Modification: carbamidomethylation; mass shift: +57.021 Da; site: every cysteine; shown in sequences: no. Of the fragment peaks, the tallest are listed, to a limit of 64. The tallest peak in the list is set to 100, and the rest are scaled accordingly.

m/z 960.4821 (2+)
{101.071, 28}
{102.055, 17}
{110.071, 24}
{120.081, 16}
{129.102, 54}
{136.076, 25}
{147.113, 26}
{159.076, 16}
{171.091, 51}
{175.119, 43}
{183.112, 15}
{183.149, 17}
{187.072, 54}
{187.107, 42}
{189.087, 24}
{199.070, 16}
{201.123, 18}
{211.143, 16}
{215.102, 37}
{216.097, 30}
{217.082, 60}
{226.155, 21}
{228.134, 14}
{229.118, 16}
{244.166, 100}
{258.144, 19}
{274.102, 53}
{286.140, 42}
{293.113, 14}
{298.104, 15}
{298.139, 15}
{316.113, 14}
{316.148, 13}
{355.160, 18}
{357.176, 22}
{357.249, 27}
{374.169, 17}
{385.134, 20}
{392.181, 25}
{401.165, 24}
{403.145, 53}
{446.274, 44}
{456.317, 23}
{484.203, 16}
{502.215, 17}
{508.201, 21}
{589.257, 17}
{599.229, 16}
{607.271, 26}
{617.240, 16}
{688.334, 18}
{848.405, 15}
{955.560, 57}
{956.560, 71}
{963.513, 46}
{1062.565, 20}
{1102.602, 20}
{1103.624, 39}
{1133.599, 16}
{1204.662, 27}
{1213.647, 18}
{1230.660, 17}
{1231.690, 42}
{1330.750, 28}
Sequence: SEGEVDVAAVSQYEVLPK (very strong)
Modified residues: none
Formula: C84H134N20O31
Calculated mass: 1918.9524 Da
Precursor error: -1.4 ppm
Intensity explained: 51%
Backbone bonds with an ion: 13 of 17
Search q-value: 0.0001
Taxon: Neurospora crassa
Observed mass: 1918.950 Da
Peaks accounted for: 101.07 -> immonium Q, 102.06 -> immonium E, 129.10 -> y1-H2O, 136.08 -> immonium Y, 147.11 -> y1, 189.09 -> a2, 199.07 -> b2-H2O, 217.08 -> b2, 226.16 -> y2-H2O, 244.17 -> y2, 258.14 -> internal AVS, 274.10 -> b3, 286.14 -> internal GEV, 298.10 -> internal EGE-H2O, 316.11 -> internal EGE, 357.18 -> internal DVAA, 357.25 -> y3, 374.17 -> internal YEV-H2O, 385.13 -> b4-H2O, 392.18 -> internal YEV, 401.17 -> internal GEVD, 403.15 -> b4, 456.32 -> y4, 484.20 -> b5-H2O, 502.22 -> b5, 508.20 -> internal SQYE, 599.23 -> b6-H2O, 617.24 -> b6, 963.51 -> y8, 1062.57 -> y9, 1133.60 -> y10, 1204.66 -> y11

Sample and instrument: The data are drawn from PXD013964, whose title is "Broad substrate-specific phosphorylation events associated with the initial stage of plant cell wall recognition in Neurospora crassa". Organism of origin: Neurospora crassa. Proteolysis: trypsin. MS/MS acquired on Q Exactive.